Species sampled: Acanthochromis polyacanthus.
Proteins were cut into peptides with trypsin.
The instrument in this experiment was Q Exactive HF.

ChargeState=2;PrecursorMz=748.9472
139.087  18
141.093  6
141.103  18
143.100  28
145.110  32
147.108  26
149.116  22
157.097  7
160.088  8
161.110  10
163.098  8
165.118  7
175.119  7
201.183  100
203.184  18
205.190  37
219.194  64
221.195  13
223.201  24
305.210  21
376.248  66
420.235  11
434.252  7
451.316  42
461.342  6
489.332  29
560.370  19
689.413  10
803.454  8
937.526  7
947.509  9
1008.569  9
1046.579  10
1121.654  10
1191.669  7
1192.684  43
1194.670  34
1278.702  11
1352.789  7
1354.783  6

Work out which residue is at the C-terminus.
The residue is lysine (K).

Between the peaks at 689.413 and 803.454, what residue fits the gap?
Gap 114.041: asparagine (N), residue mass 114.043.

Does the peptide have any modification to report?
Yes. Present: an iTRAQ 8-plex tag on the N-terminus and an iTRAQ 8-plex tag on K9.

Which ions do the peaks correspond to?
[(451.316, "y1 +K[iTRAQ8plex]"), (937.526, "y6"), (1008.569, "y7 +A"), (1121.654, "y8 +L"), (376.248, "b1 +[iTRAQ8plex]-A"), (489.332, "b2 +L"), (560.370, "b3 +A"), (689.413, "b4 +E"), (803.454, "b5 +N"), (947.509, "b7 +SG"), (1046.579, "b8 +V"), (461.342, "a2"), (305.210, "tag ion")]

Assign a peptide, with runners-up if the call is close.
[iTRAQ8plex]-ALAENSGVK[iTRAQ8plex], 99%

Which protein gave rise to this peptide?
T-complex protein 1 subunit theta (A0A3Q1ERG2), residues 451 to 459 (not unique: other genes encoding it, 1).

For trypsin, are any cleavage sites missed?
Missed cleavages: none.

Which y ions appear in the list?
y1, y6, y7 and y8.

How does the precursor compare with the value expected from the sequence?
Computed m/z 748.9483, giving -1.4 ppm error.